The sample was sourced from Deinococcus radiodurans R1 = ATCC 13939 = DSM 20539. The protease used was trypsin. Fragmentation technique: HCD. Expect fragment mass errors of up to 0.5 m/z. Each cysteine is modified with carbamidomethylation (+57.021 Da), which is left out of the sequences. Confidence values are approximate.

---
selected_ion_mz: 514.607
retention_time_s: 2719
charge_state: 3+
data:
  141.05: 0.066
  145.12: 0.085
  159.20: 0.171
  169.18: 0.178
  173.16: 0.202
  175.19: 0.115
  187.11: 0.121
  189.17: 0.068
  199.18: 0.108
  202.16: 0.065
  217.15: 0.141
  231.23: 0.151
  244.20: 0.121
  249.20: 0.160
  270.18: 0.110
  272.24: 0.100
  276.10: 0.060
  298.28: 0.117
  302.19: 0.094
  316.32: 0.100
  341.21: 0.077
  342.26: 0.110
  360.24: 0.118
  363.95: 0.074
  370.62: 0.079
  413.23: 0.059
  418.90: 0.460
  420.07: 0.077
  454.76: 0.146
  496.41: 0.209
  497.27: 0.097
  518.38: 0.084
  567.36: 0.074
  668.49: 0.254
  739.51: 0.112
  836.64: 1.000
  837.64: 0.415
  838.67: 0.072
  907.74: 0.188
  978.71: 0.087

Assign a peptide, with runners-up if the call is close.
VSEFTAAPATAHAIR
Assignment confidence: 99%

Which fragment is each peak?
a2 159.20
b2-H2O 169.18
y1 175.19
b2 187.11
b3-H2O 298.28
b3 316.32
y3-NH3 342.26
y7²⁺ 370.62
y8²⁺ 418.90
y4 496.41
y5 567.36
y6 668.49
y7 739.51
y8 836.64
y8 iso1 837.64
y9 907.74
y10 978.71

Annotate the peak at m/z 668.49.
m/z 668.49 is due to y6, that is, the last 6 residues (TAHAIR), charge 1+.

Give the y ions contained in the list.
y1, y4, y5, y6, y7, y8, y9 and y10.

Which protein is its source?
Endopeptidase IV-related protein (DR_2096, Q9RSM8), residues 93 to 107.